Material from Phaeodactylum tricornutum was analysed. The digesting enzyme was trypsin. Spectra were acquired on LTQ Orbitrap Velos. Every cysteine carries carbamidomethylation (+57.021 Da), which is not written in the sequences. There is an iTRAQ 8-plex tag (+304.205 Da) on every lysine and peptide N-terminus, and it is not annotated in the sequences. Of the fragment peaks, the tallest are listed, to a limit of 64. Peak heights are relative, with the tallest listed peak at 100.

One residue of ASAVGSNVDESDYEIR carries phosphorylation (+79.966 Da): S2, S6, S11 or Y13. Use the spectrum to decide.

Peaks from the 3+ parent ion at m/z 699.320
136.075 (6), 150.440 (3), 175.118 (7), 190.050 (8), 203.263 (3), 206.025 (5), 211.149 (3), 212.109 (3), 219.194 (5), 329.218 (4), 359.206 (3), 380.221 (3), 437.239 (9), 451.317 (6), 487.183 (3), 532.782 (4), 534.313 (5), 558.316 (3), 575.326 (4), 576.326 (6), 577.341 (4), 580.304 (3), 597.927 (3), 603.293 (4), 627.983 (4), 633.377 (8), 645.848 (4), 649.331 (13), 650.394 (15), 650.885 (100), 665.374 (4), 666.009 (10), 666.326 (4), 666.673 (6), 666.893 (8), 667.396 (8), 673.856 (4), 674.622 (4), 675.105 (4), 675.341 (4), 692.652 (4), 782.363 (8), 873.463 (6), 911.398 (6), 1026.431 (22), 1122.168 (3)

Answer: S6 (ASAVGS(ph)NVDESDYEIR). Agreement with b3 at 534.313 and b4 at 633.377 is found for S6 but not for S2. The fragment evidence, y6 at 782.363, y7 at 911.398 and y8 at 1026.431, agrees with S6 but not with S11. Judged by y6 at 782.363, y7 at 911.398 and y8 at 1026.431, the fit is to S6 and not to Y13.

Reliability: near certain
Peaks accounted for: 1026.431 y8 | 782.363 y6 | 633.377 b4 | 175.118 y1 | 911.398 y7 | 873.463 b7-H3PO4 | 136.075 imm. Y | 534.313 b3 | 580.304 y4